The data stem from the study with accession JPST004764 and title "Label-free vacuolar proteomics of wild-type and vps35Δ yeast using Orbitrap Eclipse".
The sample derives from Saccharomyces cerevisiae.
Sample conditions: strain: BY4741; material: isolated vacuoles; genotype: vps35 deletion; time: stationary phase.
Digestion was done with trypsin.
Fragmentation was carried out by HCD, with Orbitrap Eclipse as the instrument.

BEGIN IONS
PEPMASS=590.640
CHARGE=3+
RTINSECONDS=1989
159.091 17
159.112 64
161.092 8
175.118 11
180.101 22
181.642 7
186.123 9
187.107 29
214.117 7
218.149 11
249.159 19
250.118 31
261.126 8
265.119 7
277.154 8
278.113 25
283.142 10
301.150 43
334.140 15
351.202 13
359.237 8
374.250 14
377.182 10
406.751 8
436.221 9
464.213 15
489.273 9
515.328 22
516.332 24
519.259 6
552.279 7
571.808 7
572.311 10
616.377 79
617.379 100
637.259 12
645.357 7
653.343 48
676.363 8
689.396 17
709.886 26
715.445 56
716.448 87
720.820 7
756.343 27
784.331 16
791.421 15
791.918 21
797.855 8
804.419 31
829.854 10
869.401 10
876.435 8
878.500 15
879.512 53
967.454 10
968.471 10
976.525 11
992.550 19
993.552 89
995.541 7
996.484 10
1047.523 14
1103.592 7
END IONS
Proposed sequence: STYLYNTDLRPVEAK, probability 90%
Modifications: none | Bonds covered: 6 of 14 | Organism: Saccharomyces cerevisiae
Marked peaks: y2 = 218.149, y7++ = 406.751, y10++ = 571.808, y11++ = 653.343, y12++ = 709.886, y13++ = 791.421, b3-H2O = 334.140, a2 = 161.092, y13++ isotope = 791.918